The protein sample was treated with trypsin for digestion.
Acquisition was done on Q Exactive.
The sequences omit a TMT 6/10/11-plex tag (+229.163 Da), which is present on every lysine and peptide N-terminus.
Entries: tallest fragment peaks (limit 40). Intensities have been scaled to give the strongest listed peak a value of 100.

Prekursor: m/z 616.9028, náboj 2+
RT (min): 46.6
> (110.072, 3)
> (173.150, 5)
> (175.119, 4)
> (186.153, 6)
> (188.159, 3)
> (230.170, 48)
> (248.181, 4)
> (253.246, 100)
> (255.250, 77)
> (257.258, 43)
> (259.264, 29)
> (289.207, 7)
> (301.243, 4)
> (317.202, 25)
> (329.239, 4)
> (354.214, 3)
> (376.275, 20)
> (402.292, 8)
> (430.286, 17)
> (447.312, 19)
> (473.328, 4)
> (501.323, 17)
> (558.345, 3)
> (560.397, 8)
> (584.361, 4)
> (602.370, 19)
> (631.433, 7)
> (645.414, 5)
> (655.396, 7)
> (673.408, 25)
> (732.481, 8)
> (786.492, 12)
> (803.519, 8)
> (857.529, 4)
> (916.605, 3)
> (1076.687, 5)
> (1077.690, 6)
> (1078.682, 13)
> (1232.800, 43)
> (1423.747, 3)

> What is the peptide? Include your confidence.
{"SLATAIAK": "almost certain, 99%"}

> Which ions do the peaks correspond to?
m/z 230.170: intact tag
m/z 289.207: a1
m/z 317.202: b1
m/z 376.275: y1
m/z 402.292: a2
m/z 430.286: b2
m/z 447.312: y2
m/z 473.328: a3
m/z 501.323: b3
m/z 560.397: y3
m/z 584.361: b4-H2O
m/z 602.370: b4
m/z 631.433: y4
m/z 645.414: a5
m/z 655.396: b5-H2O
m/z 673.408: b5
m/z 732.481: y5
m/z 786.492: b6
m/z 803.519: y6
m/z 857.529: b7
m/z 916.605: y7
m/z 1232.800: precursor

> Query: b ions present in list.
b1, b2, b3, b4, b5, b6 and b7.

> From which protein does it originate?
malate dehydrogenase (KIW84_022945, A0A9D4YDQ3, Pisum sativum), residues 68 to 75; number of other genes with the same peptide: 2.